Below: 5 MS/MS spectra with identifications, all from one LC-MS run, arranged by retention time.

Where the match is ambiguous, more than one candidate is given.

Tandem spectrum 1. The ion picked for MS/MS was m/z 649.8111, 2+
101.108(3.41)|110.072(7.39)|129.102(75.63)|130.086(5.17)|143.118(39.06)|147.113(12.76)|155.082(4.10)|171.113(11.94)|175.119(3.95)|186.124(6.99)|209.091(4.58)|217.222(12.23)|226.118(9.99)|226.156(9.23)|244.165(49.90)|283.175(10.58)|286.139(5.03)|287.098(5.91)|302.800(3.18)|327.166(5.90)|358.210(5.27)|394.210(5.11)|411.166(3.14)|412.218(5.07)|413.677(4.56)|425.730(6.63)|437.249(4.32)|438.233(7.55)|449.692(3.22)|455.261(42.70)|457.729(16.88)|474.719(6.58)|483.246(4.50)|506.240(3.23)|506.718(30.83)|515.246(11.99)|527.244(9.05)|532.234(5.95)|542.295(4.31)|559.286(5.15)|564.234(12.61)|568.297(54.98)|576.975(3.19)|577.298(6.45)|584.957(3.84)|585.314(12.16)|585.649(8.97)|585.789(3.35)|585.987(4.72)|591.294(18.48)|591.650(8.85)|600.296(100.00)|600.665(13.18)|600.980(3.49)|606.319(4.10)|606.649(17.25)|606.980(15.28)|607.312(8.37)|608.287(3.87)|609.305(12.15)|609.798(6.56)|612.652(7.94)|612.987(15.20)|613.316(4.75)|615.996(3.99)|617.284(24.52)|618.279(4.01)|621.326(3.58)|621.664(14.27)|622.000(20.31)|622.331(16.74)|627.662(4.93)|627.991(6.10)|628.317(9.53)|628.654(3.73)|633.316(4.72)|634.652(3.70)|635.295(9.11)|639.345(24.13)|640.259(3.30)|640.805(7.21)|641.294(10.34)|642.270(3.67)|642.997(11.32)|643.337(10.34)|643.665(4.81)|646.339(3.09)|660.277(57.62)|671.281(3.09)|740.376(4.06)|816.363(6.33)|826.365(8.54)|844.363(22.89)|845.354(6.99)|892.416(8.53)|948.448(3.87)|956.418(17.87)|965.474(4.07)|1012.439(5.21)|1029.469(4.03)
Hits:
1. MRDAADPSPPNK | 95%
Peaks accounted for: 147.113 [y1 +K], 358.210 [y3 +PN], 455.261 [y4 +P], 542.295 [y5 +S], 639.345 [y6 +P], 506.240 [y10++], 660.277 [b6], 844.363 [b8 +PS], 129.102 [y1-H2O], 130.086 [y1-NH3], 437.249 [y4-H2O], 438.233 [y4-NH3], 527.244 [b5-H2O], 642.270 [b6-H2O], 413.677 [b8-H2O++], 816.363 [a8], 640.805 [precursor-H2O++], 641.294 [precursor-NH3++], 101.108 [immonium K]

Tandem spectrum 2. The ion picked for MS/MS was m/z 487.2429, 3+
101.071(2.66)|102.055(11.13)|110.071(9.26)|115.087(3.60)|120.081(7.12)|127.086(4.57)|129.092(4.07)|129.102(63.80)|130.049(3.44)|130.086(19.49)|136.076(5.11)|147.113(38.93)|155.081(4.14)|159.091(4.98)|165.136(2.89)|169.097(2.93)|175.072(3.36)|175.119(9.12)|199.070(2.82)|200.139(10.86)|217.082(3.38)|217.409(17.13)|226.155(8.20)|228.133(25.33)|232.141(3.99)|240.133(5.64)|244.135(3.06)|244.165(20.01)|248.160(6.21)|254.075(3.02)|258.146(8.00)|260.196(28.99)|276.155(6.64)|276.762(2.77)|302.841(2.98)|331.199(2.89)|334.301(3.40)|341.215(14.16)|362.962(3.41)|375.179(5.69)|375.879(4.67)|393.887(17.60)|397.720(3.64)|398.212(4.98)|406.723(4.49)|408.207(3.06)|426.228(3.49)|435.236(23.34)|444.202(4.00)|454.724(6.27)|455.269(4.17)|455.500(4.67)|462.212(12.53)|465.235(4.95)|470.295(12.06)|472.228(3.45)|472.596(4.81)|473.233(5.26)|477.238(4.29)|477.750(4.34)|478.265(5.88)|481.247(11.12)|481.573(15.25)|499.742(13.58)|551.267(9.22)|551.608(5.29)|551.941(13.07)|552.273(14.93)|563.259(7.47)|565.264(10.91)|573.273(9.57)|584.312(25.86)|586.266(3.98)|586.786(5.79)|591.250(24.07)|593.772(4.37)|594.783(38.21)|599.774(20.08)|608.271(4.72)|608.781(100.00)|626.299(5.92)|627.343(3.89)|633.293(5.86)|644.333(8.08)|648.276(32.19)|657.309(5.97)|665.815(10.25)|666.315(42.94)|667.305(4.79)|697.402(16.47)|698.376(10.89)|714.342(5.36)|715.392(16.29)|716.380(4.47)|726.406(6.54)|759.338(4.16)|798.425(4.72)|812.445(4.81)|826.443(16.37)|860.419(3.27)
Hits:
1. RMSSEGPPRMSPK | 99%
Peaks accounted for: 147.113 [y1 +K], 244.165 [y2 +P], 331.199 [y3 +S], 715.392 [y6 +PRM], 812.445 [y7 +P], 406.723 [y7++], 435.236 [y8++ +G], 586.786 [y11++ +SSE], 375.179 [b3 +RMS], 462.212 [b4 +S], 591.250 [b5 +E], 648.276 [b6 +G], 499.742 [b9++ +PPR], 565.264 [b10++ +M], 608.781 [b11++ +S], 657.309 [b12++ +P], 129.102 [y1-H2O], 130.086 [y1-NH3], 226.155 [y2-H2O], 698.376 [y6-NH3], 397.720 [y7-H2O++], 398.212 [y7-NH3++], 426.228 [y8-H2O++], 444.202 [b4-H2O], 599.774 [b11-H2O++], 563.259 [a5], 481.247 [precursor-H2O+++], 481.573 [precursor-NH3+++], 102.055 [immonium E]

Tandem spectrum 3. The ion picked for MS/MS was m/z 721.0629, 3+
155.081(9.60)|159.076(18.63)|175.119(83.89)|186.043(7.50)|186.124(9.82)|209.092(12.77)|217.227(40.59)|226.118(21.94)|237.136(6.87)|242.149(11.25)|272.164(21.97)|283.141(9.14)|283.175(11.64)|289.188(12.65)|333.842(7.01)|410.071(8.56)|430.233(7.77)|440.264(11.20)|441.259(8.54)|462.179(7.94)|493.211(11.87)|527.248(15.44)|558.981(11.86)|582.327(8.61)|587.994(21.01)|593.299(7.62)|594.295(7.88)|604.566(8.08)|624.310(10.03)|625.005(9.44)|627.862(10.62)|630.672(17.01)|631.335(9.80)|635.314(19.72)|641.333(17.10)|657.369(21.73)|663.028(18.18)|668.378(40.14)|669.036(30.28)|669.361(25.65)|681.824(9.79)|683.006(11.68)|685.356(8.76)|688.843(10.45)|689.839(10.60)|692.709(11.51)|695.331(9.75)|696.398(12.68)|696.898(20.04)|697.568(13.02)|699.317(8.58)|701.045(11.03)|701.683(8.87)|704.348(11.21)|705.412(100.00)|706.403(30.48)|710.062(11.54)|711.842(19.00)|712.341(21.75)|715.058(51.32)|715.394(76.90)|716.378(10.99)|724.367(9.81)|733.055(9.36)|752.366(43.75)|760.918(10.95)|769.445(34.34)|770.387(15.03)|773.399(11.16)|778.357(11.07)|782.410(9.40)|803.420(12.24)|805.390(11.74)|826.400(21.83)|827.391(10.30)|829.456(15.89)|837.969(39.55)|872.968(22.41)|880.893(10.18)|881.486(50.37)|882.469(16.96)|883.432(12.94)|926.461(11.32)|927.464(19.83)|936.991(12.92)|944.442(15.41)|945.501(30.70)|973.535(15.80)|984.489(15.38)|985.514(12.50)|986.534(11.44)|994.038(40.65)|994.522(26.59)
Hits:
1. SALQSHQPVARPVAMGLSRR | 90%
Peaks accounted for: 175.119 [y1 +R], 705.412 [y13++], 769.445 [y14++ +Q], 837.969 [y15++ +H], 881.486 [y16++ +S], 668.378 [y18+++ +LQ], 159.076 [b2 +SA], 272.164 [b3 +L], 624.310 [b6 +QSH], 752.366 [b7 +Q], 994.038 [b19++], 696.398 [y13-H2O++], 696.898 [y13-NH3++], 829.456 [y15-NH3++], 872.968 [y16-NH3++], 936.991 [y17-NH3++], 985.514 [b19-NH3++], 715.058 [precursor-H2O+++], 715.394 [precursor-NH3+++], 226.118 [int(QP)], 242.149 [int(LQ)]

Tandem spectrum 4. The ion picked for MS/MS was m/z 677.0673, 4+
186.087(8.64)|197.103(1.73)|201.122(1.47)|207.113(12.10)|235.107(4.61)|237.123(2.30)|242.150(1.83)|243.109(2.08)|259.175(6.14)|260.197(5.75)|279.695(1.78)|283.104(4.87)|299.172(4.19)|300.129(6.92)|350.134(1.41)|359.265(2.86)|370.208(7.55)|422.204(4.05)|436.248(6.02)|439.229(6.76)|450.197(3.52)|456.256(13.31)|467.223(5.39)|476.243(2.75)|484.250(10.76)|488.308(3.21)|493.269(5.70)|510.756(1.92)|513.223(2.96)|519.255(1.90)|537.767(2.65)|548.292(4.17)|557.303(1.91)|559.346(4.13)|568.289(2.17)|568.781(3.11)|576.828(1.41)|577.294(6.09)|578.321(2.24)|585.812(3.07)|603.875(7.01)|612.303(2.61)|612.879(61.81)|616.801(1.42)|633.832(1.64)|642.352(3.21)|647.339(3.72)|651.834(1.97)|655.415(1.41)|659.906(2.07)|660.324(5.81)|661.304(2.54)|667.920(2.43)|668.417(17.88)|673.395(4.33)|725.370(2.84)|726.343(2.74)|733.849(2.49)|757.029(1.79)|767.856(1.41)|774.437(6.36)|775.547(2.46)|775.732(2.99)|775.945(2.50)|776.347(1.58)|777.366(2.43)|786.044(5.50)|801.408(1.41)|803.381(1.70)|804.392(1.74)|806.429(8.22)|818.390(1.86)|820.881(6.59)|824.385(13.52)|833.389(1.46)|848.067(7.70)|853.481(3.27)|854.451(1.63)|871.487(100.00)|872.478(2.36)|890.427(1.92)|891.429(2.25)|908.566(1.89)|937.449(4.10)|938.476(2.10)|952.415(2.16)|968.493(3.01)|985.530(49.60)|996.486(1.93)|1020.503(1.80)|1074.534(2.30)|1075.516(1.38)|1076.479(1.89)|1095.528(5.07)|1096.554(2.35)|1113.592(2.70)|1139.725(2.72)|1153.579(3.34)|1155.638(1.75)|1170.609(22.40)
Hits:
1. YADSSGRNTLSSFSSAHMGGHVPSPR | 99%
Peaks accounted for: 456.256 [y4], 806.429 [y8], 1074.534 [y10 +HM], 537.767 [y10++], 616.801 [y12++ +SA], 660.324 [y13++ +S], 733.849 [y14++ +F], 777.366 [y15++ +S], 820.881 [y16++ +S], 757.029 [y22+++], 786.044 [y23+++ +S], 824.385 [y24+++ +D], 848.067 [y25+++ +A], 235.107 [b2 +YA], 350.134 [b3 +D], 952.415 [b9], 439.229 [y4-NH3], 207.113 [a2]

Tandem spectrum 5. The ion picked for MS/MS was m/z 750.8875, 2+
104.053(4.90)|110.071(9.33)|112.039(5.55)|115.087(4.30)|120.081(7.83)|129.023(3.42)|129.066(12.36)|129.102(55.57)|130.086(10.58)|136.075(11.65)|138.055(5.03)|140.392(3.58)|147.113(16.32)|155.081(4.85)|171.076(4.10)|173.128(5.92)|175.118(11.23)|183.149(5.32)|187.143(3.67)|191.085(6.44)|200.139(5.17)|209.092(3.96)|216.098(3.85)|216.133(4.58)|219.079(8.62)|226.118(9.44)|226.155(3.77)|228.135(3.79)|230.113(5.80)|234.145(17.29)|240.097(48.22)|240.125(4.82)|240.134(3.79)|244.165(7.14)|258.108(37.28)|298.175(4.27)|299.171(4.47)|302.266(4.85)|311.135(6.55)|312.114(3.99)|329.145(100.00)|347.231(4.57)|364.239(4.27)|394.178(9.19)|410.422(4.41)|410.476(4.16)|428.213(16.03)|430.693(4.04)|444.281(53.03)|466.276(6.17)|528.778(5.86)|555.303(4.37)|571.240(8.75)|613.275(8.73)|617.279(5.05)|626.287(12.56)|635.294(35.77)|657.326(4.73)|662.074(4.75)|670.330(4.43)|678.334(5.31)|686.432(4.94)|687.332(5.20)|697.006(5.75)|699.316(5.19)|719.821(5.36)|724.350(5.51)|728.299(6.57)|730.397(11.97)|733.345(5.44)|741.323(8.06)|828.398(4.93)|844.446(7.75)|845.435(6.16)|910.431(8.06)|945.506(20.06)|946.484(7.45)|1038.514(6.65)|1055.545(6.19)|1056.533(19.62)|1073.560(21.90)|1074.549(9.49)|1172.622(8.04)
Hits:
1. [+42.0106]-SQAVQTNGTQPLSK | 99%
Peaks accounted for: 147.113 [y1 +K], 234.145 [y2 +S], 347.231 [y3 +L], 444.281 [y4 +P], 730.397 [y7 +GTQ], 844.446 [y8 +N], 945.506 [y9 +T], 1073.560 [y10 +Q], 1172.622 [y11 +V], 258.108 [b2 +[+42.0106]-SQ], 329.145 [b3 +A], 428.213 [b4 +V], 657.326 [b6 +QT], 828.398 [b8 +NG], 129.102 [y1-H2O], 130.086 [y1-NH3], 216.133 [y2-H2O], 555.303 [y5-NH3], 1055.545 [y10-H2O], 1056.533 [y10-NH3], 528.778 [y10-NH3++], 240.097 [b2-H2O], 311.135 [b3-H2O], 312.114 [b3-NH3], 230.113 [a2], 200.139 [int(VQ-CO)], 216.098 [int(TN)], 226.118 [int(QP)], 228.135 [int(VQ)], 298.175 [int(PLS)], 299.171 [int(QAV)]

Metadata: The biological source of the sample is Mus musculus. The study asks which proteins bind ARAF in NRAS-mutated mouse melanoma cells. Endogenous ARAF was immunoprecipitated from ARAF-only cells (BRAF and CRAF double knockout, 5 replicates) and from control cells with shRNA knockdown of ARAF (4 replicates). The immune complexes were compared by label-free quantitative LC-MS/MS. NP40 lysis; anti-ARAF immunoprecipitation with protein-A magnetic beads; on-bead trypsin/LysC digestion; C18 StageTip desalting; nanoLC on a 50 cm C18 column; Q Exactive HF-X, data-dependent top-20 HCD, label-free. Sample details: strain: NRAS-mutated mouse melanoma cells; material: cultured melanoma cells; medium: HAM F-12 with 10% fetal bovine serum; extract: anti-ARAF immunoprecipitation, on-bead tryptic digest. Enzyme used for proteolysis: trypsin. Fragmentation by HCD; spectra measured on Q Exactive HF-X.